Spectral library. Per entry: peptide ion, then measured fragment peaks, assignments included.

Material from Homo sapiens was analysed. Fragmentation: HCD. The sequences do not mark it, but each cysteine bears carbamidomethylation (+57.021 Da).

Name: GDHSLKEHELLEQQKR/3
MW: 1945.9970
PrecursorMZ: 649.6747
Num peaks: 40
101.071 11 immonium Q
102.055 18 immonium E
110.072 52 immonium H
129.102 43
136.076 21
137.104 13
137.116 100
147.077 18
155.127 6
156.077 8
175.119 39 y1
181.139 12
199.180 10
215.139 11
256.174 23
267.109 14 internal-EH
292.104 20 b3-H2O
310.113 20 b3
377.243 15
397.146 10 b4
438.718 18
457.222 36
517.236 16 b9++
559.330 21 y4
559.784 14
573.781 13 b10++
586.318 15
592.323 26 y14+++
643.678 18
688.373 35 y5
719.392 20 y11++
753.468 11
775.931 6 y12++
788.949 11
801.461 39 y6
819.450 35 y13++
837.447 11
846.472 20
865.443 11
914.548 29 y7
Conf.: 0.99

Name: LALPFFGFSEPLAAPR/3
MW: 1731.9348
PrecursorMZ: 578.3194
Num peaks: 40
102.056 10 immonium E
120.081 47 immonium F
157.133 13 a2
173.128 10
183.149 29 internal-LP-CO
185.129 34 b2
186.123 9
190.053 83
204.098 8
211.144 16 internal-LP
217.134 18 internal-PF-CO
233.165 9
245.128 14 internal-PF
255.145 11 y2-NH3
272.173 8 y2
298.212 8 b3
312.695 44 y6++
319.096 8
337.121 10
343.207 10 y3
392.194 8
414.246 56 y4
449.218 9 internal-PFFG
527.329 27 y5
564.366 8
568.296 8
576.317 8
579.928 12
608.341 35
611.386 12
624.383 100 y6
707.409 24
724.468 12
820.492 15
822.471 8
840.455 17 y8
966.596 20
967.568 38
1044.548 10 y10
1191.617 9 y11
Conf.: 0.99

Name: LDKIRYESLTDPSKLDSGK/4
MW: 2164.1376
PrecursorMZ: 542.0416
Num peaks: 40
129.102 74 y1-H2O
130.087 12 y1-NH3
147.113 14 y1
157.098 11 internal-PS-CO
173.129 15
183.113 12
185.093 9 internal-PS
201.124 23 a2
204.135 13 y2
216.135 11 internal-SK
226.119 10
229.119 18 b2
244.130 8 internal-DK
291.167 52 y3
313.188 14 internal-PSK
406.194 26 y4
407.227 10 b10+++
416.233 100 y8++
489.275 11
503.272 13 b8++
519.278 41 y5
545.818 14
553.797 10
647.374 27 y6
667.852 11 b11++
703.364 9
716.393 8 y7-H2O
734.405 53 y7
813.448 8 y8-H2O
831.458 47 y8
865.404 9
892.451 10
918.508 8 b7
946.486 11 y9
978.484 13
987.527 8 b8-H2O
1005.538 13 b8
1106.589 16
1221.612 21
1334.693 9 b11
Conf.: 0.99